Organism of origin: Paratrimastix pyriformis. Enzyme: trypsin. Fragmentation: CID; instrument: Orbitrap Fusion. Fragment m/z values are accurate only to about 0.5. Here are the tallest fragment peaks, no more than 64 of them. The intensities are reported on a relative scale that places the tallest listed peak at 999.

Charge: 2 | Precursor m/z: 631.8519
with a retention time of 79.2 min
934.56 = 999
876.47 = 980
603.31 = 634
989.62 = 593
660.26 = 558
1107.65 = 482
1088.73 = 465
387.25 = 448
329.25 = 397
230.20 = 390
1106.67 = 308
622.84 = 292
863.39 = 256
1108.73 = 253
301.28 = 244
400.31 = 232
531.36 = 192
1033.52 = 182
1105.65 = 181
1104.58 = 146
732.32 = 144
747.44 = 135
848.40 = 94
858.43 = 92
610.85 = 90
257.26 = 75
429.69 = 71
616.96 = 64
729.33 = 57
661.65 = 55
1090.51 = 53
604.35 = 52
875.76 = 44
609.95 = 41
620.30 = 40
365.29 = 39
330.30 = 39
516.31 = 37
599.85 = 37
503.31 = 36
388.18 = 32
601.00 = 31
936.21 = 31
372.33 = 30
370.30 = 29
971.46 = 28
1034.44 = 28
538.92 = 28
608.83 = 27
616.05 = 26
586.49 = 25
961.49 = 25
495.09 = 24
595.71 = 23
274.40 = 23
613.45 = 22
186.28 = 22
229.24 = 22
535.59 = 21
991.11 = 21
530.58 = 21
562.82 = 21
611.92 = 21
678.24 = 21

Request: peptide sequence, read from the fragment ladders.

Precursor at m/z 631.8519 and 2+, hence neutral mass 1261.689 Da.

y ladder as read from the C-terminus, with water plus a proton (19.018) as the base:
y2 274.40: +255.38 = a gap that could be R + V
y3 387.25: +112.85 = L/I
y4 516.31: +129.06 = E
y5 603.31: +87.00 = S
y6 732.32: +129.01 = E
y7 863.39: +131.07 = M
y8 934.56: +71.17 = A
Last y -> MH+ (whole peptide): 328.14 = V with the terminal +229.16

b series, N-terminal residue first, counted from a proton (1.007):
b1 329.25: +328.24 = V with the terminal +229.16
b2 400.31: +71.06 = A
b3 531.36: +131.05 = M
b4 660.26: +128.90 = E
b5 747.44: +87.18 = S
b6 876.47: +129.03 = E
b7 989.62: +113.15 = L/I
b8 1088.73: +99.11 = V
From the final b ion to the whole peptide (MH+ minus water): 155.96 = R

It matches (tmt)-VAMESEIVR, which is 1261.690 Da by calculation. The mass differences alone cannot distinguish L from I.

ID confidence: 99%
Explained peaks: 257.26 = y2-NH3, 274.40 = y2, 301.28 = a1, 329.25 = b1, 370.30 = y3-NH3, 372.33 = a2, 387.25 = y3, 388.18 = y3 isotope, 400.31 = b2, 503.31 = a3, 516.31 = y4, 531.36 = b3, 586.49 = y5-NH3, 603.31 = y5, 604.35 = y5 isotope, 622.84 = p-H2O^2, 660.26 = b4, 729.33 = b5-H2O, 732.32 = y6, 747.44 = b5, 848.40 = a6, 858.43 = b6-H2O, 863.39 = y7, 876.47 = b6, 934.56 = y8, 971.46 = b7-H2O, 989.62 = b7, 1088.73 = b8